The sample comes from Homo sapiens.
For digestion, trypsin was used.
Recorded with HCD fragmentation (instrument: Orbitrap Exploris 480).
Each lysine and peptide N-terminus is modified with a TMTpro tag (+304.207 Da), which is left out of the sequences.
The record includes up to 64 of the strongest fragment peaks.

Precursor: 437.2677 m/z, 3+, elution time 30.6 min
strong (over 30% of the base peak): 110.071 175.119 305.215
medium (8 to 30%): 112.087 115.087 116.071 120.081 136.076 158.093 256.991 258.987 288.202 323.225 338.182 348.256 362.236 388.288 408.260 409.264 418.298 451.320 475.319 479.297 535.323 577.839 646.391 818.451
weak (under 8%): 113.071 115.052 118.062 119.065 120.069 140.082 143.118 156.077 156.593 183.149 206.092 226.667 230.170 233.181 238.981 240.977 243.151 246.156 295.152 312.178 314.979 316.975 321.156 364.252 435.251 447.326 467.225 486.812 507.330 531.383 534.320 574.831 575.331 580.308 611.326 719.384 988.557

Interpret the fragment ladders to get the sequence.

Given a precursor m/z of 437.2677 and a charge of 3+, the neutral mass equals 1308.781 Da.

y ions, from the C-terminus, starting at water plus a proton (19.018):
y1 175.119: +156.101 = R
y2 338.182: +163.063 = Y
y3 467.225: +129.043 = E
y4 580.308: +113.083 = L/I
Taking the last y ion from MH+ leaves 729.48 = a gap, not read here

The b-ion series, read from the N-terminus, with a start of 1.007 (one proton):
b1 362.236: +361.229 = G with the terminal +304.21
b2 475.319: +113.083 = L/I

From b 475.319, y 580.308 and the neutral mass: 255.17 = a gap that may be R + V (this step gives no order)

Result: GL[255.17 Da]LEYR, incomplete where a mass is shown. Leu and Ile weigh the same, so both are written L.

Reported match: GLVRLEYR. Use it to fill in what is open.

VR accounts for the 255.17 gap (calc. 255.170).
The peptide's calculated mass is 1308.784 Da.

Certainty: very strong
Ions assigned: 112.087 R-17 immonium | 136.076 Y immonium | 158.093 y1-17 | 175.119 y1 | 305.215 tag ion | 321.156 y2-17 | 338.182 y2 | 362.236 b1 | 447.326 a2 | 467.225 y3 | 475.319 b2 | 486.812 b6^2 | 580.308 y4 | 719.384 y5-17 | 818.451 y6-17